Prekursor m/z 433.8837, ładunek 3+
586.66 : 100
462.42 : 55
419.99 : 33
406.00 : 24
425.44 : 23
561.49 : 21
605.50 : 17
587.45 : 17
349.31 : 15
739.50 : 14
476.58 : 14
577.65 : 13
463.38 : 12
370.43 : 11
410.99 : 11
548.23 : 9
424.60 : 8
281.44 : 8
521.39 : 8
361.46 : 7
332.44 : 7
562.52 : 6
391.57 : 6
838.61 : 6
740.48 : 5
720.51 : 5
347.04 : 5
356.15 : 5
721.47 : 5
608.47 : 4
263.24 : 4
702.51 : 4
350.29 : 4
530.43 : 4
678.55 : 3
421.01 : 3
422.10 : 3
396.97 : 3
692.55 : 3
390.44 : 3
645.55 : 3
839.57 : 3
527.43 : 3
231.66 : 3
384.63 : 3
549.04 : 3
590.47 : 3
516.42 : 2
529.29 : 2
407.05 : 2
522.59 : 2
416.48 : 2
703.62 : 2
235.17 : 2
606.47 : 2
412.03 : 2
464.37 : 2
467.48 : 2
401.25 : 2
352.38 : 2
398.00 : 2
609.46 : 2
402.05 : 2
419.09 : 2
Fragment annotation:
349.31,y3
462.42,y4
561.49,y5
692.55,y6
390.44,y7^2+
586.66,y11^2+
521.39,b6
608.47,b7
739.50,b8
370.43,b8^2+
838.61,b9
419.99,b9^2+
476.58,b10^2+
410.99,b9-H2O^2+
577.65,b12^2+ or y11-H2O^2+
350.29,y3 isotope
463.38,y4 isotope
562.52,y5 isotope
609.46,b7 isotope
740.48,b8 isotope
839.57,b9 isotope
Interpretation: GAPHSASMVLSDK
Assignment confidence: confident, 99%
Error: +0.3 ppm
Stretches of unproven order: G1-A2, P3-A6, S11-K13

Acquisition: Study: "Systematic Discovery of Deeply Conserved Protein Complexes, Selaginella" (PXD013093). The origin of the sample is Selaginella moellendorffii. Sample conditions: run type: fraction series; material: green tissue; extract: native protein extract, size exclusion chromatography; fraction: SEC fraction 20. Cleaved with trypsin. Note that the instrument was Orbitrap Fusion Lumos. Fragment m/z values are accurate only to about 0.5.